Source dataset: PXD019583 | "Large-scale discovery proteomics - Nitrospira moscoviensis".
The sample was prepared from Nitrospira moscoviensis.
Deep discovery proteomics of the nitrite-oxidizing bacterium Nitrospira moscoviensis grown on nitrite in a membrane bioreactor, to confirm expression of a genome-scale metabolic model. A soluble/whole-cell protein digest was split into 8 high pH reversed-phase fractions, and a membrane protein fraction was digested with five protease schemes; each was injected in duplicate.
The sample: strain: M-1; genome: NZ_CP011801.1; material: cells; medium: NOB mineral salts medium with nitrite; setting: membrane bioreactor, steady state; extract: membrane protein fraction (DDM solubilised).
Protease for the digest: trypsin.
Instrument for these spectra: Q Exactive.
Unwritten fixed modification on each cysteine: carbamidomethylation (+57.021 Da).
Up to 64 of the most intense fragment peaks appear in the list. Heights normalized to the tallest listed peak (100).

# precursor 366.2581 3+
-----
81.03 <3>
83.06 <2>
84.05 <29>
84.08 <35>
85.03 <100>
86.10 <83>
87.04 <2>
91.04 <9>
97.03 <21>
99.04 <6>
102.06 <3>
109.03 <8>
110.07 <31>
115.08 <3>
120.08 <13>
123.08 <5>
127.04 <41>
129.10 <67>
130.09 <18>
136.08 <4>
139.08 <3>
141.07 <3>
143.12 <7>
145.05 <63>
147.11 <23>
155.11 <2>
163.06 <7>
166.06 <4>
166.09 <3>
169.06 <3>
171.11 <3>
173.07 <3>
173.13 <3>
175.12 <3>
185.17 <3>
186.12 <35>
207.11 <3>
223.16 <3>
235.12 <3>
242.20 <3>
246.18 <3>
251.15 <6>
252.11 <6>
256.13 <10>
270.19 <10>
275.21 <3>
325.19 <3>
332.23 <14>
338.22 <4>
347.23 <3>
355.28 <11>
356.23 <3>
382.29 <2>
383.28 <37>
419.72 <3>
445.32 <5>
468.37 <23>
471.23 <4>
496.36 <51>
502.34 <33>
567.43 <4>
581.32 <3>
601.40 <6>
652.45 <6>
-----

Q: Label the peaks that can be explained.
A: 84.08 imm K-NH3 | 86.10 imm L/I | 129.10 y1-H2O+ | 130.09 y1-NH3+ | 147.11 y1+ | 223.16 y4++ | 242.20 a2+ | 270.19 b2+ | 275.21 y2+ | 332.23 y3+ | 355.28 a3+ | 356.23 internal GLGK | 383.28 b3+ | 445.32 y4+ | 468.37 a4+ | 496.36 b4+ | 502.34 y5+ | 601.40 y6+ | 652.45 b6+

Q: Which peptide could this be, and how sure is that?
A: RIILVGLGKK (confidence 99%)

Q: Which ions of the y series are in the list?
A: y1, y2, y3, y4, y5 and y6.

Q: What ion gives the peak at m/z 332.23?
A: The peak at m/z 332.23 is y3+: the last 3 residues (GKK), charge 1+.